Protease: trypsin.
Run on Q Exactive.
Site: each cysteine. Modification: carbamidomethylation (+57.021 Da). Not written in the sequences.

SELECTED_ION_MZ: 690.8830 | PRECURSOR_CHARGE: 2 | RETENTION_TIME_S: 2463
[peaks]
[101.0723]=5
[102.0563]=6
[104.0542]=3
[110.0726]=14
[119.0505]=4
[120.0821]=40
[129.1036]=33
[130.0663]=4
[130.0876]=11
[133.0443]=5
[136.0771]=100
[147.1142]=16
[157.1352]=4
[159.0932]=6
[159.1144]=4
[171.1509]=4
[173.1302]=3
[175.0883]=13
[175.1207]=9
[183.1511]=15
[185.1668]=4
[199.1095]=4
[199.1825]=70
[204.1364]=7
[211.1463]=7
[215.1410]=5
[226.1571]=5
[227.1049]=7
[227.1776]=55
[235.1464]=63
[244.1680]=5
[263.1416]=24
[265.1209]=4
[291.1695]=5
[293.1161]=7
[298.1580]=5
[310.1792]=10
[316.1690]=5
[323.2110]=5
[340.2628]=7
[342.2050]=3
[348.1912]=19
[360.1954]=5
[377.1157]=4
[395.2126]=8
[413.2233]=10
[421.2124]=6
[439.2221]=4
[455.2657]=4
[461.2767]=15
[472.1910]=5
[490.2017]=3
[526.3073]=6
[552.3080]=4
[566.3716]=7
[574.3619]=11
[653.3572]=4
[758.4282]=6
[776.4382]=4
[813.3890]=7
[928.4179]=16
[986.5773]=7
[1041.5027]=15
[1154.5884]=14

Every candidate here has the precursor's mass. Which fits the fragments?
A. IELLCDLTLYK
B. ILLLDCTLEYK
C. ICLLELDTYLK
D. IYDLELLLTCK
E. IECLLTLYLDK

Chosen: B (ILLLDCTLEYK). How many b and y ions match? 2 for A, 11 for B, 1 for C, 1 for D and 1 for E.

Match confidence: 90%
Interpreted peaks: 102.06 = imm. E; 129.10 = y1-H2O; 130.09 = y1-NH3; 133.04 = imm. C(cam); 136.08 = imm. Y; 147.11 = y1; 199.18 = a2; 215.14 = internal TL; 227.18 = b2; 265.12 = internal EY-CO; 293.12 = internal EY; 310.18 = y2; 340.26 = b3; 342.21 = internal LLD; 377.12 = internal DCT; 421.21 = y3-H2O; 439.22 = y3; 490.20 = internal LDCT; 552.31 = y4; 653.36 = y5; 813.39 = y6; 928.42 = y7; 1041.50 = y8; 1154.59 = y9